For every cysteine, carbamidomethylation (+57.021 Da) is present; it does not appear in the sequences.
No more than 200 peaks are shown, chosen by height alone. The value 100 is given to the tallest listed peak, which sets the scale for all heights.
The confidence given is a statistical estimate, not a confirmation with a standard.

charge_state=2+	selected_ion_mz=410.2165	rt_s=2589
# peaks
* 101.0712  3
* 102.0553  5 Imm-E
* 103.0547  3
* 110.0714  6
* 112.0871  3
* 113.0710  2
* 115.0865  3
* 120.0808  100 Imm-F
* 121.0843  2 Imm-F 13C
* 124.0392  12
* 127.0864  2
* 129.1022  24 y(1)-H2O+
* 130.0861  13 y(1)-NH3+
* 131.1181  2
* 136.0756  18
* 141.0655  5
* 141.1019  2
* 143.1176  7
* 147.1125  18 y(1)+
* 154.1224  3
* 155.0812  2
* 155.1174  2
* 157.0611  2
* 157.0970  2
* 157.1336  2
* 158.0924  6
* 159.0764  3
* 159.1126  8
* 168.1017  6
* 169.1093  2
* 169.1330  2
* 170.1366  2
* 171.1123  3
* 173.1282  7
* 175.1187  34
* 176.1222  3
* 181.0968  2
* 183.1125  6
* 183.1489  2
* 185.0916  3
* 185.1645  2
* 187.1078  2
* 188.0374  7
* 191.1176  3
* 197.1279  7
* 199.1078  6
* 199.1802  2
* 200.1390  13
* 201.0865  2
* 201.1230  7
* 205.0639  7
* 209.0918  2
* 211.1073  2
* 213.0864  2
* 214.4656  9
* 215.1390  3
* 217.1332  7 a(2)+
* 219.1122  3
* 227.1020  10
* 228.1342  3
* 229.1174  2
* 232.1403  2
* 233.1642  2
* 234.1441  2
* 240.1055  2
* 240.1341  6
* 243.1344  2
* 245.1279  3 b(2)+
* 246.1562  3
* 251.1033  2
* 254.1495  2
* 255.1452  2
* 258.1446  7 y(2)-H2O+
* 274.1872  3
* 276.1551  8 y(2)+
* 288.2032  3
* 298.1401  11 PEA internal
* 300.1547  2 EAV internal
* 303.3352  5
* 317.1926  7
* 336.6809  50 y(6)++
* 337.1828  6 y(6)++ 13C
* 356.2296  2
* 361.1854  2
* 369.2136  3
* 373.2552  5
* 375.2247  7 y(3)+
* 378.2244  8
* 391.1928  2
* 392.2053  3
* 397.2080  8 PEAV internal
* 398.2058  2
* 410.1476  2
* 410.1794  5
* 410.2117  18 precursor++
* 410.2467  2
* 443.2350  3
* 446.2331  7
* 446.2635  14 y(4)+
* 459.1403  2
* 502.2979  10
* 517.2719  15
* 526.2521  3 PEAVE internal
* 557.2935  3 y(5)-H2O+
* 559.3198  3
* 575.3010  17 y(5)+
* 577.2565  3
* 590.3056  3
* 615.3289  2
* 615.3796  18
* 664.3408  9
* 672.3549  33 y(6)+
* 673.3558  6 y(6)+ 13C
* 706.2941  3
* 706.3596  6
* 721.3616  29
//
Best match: FPEAVEK - 0.99
Formula: C38H58N8O12
Calculated mass: 818.4174 Da
Cleavages seen: 6 of 6
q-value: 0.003
Precursor neutral mass: 818.418 Da
Order not fixed by the main ion series: none

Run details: enzyme=trypsin. The spectra were recorded on Q Exactive HF.